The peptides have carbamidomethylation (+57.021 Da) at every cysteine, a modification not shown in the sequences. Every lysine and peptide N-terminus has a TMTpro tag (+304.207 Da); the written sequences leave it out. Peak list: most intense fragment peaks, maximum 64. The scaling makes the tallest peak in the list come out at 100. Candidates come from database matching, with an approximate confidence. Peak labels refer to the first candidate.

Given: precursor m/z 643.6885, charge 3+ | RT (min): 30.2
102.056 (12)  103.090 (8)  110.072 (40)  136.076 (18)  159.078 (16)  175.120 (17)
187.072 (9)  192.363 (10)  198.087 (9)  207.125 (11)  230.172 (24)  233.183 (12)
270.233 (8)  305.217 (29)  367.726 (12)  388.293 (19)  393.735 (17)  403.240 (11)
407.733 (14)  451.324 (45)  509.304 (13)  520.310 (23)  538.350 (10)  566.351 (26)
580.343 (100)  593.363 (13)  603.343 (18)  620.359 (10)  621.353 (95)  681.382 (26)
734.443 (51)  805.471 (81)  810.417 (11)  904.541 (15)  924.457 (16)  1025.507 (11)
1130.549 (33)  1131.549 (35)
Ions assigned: 451.324 is y1 +K | 566.351 is y2 +D | 681.382 is y3 +D | 810.417 is y4 +E | 924.457 is y6 +GG | 1025.507 is y7 +T | 520.310 is b2 +TN | 621.353 is b3 +T | 734.443 is b4 +L | 805.471 is b5 +A | 904.541 is b6 +V | 603.343 is b3-H2O | 593.363 is a3 | 159.078 is int(TG) | 187.072 is int(GE) | 102.056 is E immonium | 305.217 is tag ion
Match: TNTLAVTGGEDDK, 0.99
Modified residues: only the fixed ones | Elemental formula: C69[13C]14H139N17[15N]4O30 | Precursor mass error: +4.6 ppm | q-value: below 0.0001 | Organism: Mus musculus | Precursor neutral mass: 1928.044 Da | Stretches of unproven order: T1-N2

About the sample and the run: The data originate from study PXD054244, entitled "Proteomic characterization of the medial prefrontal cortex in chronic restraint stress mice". Species sampled: Mus musculus. The peptides come from proteins digested with trypsin. The mass spectrometer was Orbitrap Fusion Lumos.